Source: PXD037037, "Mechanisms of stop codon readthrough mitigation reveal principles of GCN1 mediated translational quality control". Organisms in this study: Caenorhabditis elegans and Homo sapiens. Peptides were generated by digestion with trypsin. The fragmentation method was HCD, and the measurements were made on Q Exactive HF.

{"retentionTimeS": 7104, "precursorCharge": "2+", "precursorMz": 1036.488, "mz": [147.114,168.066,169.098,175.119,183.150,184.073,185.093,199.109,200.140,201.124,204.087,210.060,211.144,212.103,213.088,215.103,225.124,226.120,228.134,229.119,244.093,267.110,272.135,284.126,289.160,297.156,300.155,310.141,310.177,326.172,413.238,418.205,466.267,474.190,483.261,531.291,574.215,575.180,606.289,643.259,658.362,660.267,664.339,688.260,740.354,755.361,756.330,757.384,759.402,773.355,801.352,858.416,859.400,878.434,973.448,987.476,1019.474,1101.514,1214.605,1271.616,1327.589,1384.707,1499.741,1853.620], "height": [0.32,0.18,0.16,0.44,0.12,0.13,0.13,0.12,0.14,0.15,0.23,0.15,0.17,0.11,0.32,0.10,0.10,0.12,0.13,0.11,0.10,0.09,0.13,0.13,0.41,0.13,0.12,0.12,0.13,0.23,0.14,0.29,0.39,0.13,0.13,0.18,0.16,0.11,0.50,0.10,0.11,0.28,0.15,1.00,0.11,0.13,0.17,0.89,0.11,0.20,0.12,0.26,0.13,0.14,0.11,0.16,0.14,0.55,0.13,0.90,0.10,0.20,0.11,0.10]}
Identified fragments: [(175.119, "y1 +R"), (289.160, "y2 +N"), (418.205, "y3 +E"), (531.291, "y4 +I"), (757.384, "y6 +PE"), (987.476, "y8 +ET"), (1101.514, "y9 +N"), (1214.605, "y10 +L"), (1271.616, "y11 +G"), (1384.707, "y12 +I"), (211.144, "b2 +IP"), (326.172, "b3 +D"), (574.215, "b5 +PC[+47.9847]"), (688.260, "b6 +N"), (801.352, "b7 +I"), (272.135, "y2-NH3"), (740.354, "y6-NH3"), (183.150, "a2"), (660.267, "a6"), (773.355, "a7"), (185.093, "internal-PD-CO"), (199.109, "internal-TP"), (200.140, "internal-NI-CO"), (213.088, "internal-PD"), (228.134, "internal-NI"), (244.093, "internal-NE"), (310.141, "internal-PDP"), (575.180, "internal-PDPC[+47.9847]N")]
First choice: IPDPC[+47.9847]NIGLNETPEIENR (probable)
Protein's organism: Caenorhabditis elegans
Residues the ladder does not order: I1-P2, P4-C5, E11-T12, P13-E14